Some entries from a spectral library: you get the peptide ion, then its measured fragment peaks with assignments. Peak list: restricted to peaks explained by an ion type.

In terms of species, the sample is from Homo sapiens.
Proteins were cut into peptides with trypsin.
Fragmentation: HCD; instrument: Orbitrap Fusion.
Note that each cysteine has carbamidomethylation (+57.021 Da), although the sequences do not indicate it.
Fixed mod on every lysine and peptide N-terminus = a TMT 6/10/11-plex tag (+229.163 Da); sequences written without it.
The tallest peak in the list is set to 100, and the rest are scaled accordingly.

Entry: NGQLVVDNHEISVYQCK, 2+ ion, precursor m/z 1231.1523
230.170 58 cleaved tag
344.213 23 b1
376.276 26 y1
401.235 15 b2
501.298 16 a3
529.293 64 b3
536.306 43 y2
614.382 19 a4
642.378 81 b4
647.341 8 y3-NH3
664.366 40 y3
668.348 9 b10(2+)
713.452 20 a5
724.420 6 b5-NH3
724.889 6 b11(2+)
741.447 92 b5
759.404 9 b12-H2O(2+)
808.935 6 b13-H2O(2+)
812.521 6 a6
827.429 78 y4
840.515 42 b6
926.498 21 y5
938.513 8 b7-NH3
955.542 100 b7
1013.529 86 y6
1052.553 5 b8-NH3
1069.583 31 b8
1126.613 44 y7
1178.653 10 a9
1189.627 6 b9-NH3
1206.644 26 b9
1222.145 25 p-H2O(2+)
1222.639 80 p-NH3(2+)
1238.628 5 y8-NH3
1255.654 40 y8
1307.690 10 a10
1318.665 8 b10-NH3
1335.684 44 b10
1392.714 22 y9
1448.774 24 b11
1506.756 47 y10
1517.786 9 b12-H2O
1535.804 7 b12
1604.759 5 y11-NH3
1616.854 8 b13-H2O
1621.787 31 y11
1634.870 10 b13
1720.850 25 y12
1797.929 7 b14
1819.921 13 y13
1933.006 6 y14
Confidence: 99%

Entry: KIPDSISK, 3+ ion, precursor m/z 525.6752
230.170 20 cleaved tag
294.217 26 b1(2+)
350.759 37 b2(2+)
376.276 11 y1
438.255 4 y6(2+)
456.800 100 b4(2+)
463.307 23 y2
500.317 9 b5(2+)
519.672 9 p-H2O(3+)
556.859 4 b6(2+)
557.361 5 b6(2+) isotope
576.391 8 y3
587.427 10 b1
600.376 6 b7(2+)
663.424 58 y4
700.514 5 b2
778.449 7 y5
875.505 52 y6
988.589 6 y7
1112.711 3 b6
Confidence: 99%

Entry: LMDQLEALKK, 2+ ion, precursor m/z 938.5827
102.055 15 imm E
230.170 100 cleaved tag
315.259 31 a1
343.254 51 b1
376.276 40 y1
474.295 28 b2
589.322 92 b3
644.425 18 y7(2+)
717.380 23 b4
733.537 22 y2
750.950 24 b9(2+)
767.465 15 y9(2+)
830.466 18 b5
846.619 18 y3
917.656 45 y4
929.576 17 p-H2O(2+)
959.507 32 b6
1030.546 23 b7
1046.700 33 y5
1143.632 23 b8
1159.782 19 y6
1287.840 60 y7
1402.862 29 y8
1500.878 13 b9
1533.913 37 y9
Confidence: 99%

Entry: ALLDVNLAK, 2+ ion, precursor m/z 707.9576
230.170 100 cleaved tag
273.212 12 a1
301.207 39 b1
376.275 52 y1
386.297 6 a2
414.292 35 b2
447.313 24 y2
527.376 22 b3
560.399 16 y3
642.403 69 b4
674.439 30 y4
698.951 8 p-H2O(2+)
699.447 18 p-NH3(2+)
741.472 19 b5
773.509 43 y5
855.516 24 b6
888.536 37 y6
968.601 18 b7
1001.620 25 y7
1039.638 17 b8
1114.704 19 y8
Confidence: 99%

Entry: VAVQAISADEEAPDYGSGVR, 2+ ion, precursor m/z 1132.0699
175.118 17 y1
230.170 56 cleaved tag
301.244 20 a1
329.238 45 b1
372.279 7 a2
400.275 62 b2
471.349 13 a3
499.344 54 b3
627.403 53 b4
638.326 100 y6
698.440 63 b5
811.524 37 b6
833.378 9 y8-NH3
850.405 22 y8
898.556 16 b7
921.443 35 y9
969.591 8 b8
1050.481 14 y10
1084.627 23 b9
1123.061 19 p-H2O(2+)
1123.564 30 p-NH3(2+)
1161.516 10 y11-H2O
1179.526 44 y11
1213.655 8 b10
1294.554 15 y12
1342.701 21 b11
1365.589 19 y13
1413.750 30 b12
1452.620 54 y14
1565.704 28 y15
1625.811 15 b14
1636.742 28 y16
1747.764 11 y17-NH3
1764.803 33 y17
1863.869 18 y18
1934.912 25 y19
Confidence: 99%

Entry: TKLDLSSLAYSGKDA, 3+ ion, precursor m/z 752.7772
136.076 14 imm Y
230.170 56 cleaved tag
458.797 100 b4(2+)
558.855 32 b6(2+)
593.366 13 b7-H2O(2+)
602.373 57 b7(2+)
619.361 95 y4
649.908 12 b8-H2O(2+)
658.913 51 b8(2+)
694.433 81 b9(2+)
706.393 59 y5
775.968 17 b10(2+)
869.457 58 y6
940.494 57 y7
1140.610 14 y9
1340.725 25 y11
Confidence: 99%